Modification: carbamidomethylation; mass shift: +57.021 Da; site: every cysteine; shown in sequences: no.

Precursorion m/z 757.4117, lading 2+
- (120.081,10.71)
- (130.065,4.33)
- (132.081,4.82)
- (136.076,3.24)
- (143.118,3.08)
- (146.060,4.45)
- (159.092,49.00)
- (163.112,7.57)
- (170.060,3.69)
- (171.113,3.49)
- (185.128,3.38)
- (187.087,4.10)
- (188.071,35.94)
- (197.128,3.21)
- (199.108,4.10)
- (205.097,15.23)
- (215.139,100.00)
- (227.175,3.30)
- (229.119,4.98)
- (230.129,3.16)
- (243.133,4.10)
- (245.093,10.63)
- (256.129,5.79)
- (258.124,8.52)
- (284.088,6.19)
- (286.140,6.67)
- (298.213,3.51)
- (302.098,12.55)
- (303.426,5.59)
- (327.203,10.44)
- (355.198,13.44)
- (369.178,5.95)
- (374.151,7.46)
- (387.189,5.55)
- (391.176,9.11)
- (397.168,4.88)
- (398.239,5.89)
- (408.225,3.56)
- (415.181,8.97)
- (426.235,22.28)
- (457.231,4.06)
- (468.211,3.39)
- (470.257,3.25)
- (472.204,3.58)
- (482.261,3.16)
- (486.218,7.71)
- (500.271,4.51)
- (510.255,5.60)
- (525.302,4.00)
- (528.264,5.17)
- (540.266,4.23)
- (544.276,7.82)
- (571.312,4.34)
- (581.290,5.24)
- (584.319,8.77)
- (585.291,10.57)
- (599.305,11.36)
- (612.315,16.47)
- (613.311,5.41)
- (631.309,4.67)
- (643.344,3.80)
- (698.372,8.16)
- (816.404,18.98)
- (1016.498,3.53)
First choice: VDLEISPDFLAVPV - about even
Measured neutral mass: 1512.809 Da
Assigned peaks:
ion	m/z
imm F	120.081
y2-H2O	197.128
y2	215.139
b4	457.231
internal PDFLA	544.276
internal PDFLAV	643.344
b9	1016.498

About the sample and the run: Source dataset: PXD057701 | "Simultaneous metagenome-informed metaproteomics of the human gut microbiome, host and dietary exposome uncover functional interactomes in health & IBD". Species in the dataset: Homo sapiens and Mus musculus. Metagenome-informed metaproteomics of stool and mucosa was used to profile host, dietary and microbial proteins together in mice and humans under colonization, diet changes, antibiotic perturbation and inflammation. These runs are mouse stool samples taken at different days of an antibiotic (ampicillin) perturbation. Protease used: trypsin. Frag. method: HCD.